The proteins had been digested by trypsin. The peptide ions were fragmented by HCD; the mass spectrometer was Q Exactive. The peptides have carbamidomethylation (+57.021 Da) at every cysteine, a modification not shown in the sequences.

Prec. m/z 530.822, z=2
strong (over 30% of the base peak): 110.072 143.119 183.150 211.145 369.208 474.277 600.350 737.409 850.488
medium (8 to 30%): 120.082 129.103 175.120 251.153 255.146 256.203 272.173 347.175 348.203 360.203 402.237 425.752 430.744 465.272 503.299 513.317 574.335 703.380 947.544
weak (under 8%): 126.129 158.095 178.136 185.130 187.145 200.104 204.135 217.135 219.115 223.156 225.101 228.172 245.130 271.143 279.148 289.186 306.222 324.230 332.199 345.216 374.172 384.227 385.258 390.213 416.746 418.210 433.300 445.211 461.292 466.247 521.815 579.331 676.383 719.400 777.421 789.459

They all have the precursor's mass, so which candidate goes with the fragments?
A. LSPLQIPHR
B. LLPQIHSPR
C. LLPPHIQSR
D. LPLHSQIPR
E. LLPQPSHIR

D. Series b and y, matched ions: 3 for A, 8 for B, 8 for C, 16 for D and 6 for E.

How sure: very strong
What each peak is: 110.072 = immonium H, 158.095 = y1-NH3, 175.120 = y1, 183.150 = a2, 211.145 = b2, 223.156 = internal-LH-CO, 225.101 = internal-HS, 251.153 = internal-LH, 255.146 = y2-NH3, 272.173 = y2, 306.222 = b3-H2O, 324.230 = b3, 348.203 = internal-PLH, 360.203 = y6-H2O++, 369.208 = y6++, 385.258 = y3, 416.746 = y7-H2O++, 425.752 = y7++, 461.292 = b4, 465.272 = y8-H2O++, 466.247 = internal-LHSQ, 474.277 = y8++, 513.317 = y4, 521.815 = prec-H2O++, 600.350 = y5, 676.383 = b6, 719.400 = y6-H2O, 737.409 = y6, 789.459 = b7, 850.488 = y7, 947.544 = y8